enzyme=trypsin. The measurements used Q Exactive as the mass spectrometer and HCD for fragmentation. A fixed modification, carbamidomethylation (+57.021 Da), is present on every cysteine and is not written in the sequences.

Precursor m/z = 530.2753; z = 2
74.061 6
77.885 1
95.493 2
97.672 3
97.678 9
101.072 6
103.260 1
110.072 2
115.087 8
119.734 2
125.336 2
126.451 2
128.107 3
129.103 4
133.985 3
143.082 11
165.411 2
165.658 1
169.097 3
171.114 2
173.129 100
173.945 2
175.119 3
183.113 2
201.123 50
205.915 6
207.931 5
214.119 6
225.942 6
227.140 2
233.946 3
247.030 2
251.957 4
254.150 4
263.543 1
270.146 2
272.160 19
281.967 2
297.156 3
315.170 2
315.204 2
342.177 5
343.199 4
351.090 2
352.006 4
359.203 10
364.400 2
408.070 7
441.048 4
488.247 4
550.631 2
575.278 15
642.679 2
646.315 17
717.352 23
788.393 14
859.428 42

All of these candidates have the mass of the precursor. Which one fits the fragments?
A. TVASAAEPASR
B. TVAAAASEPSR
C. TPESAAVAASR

B (TVAAAASEPSR).

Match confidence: very strong
Fragment assignments: 175.119 y1, 359.203 y3, 488.247 y4, 575.278 y5, 646.315 y6, 717.352 y7, 788.393 y8, 859.428 y9, 201.123 b2, 272.160 b3, 343.199 b4, 342.177 y3-NH3, 183.113 b2-H2O, 254.150 b3-H2O, 74.061 a1, 173.129 a2, 315.204 a4, 115.087 AA-CO internal, 143.082 AA internal, 171.114 VA internal, 214.119 AAA internal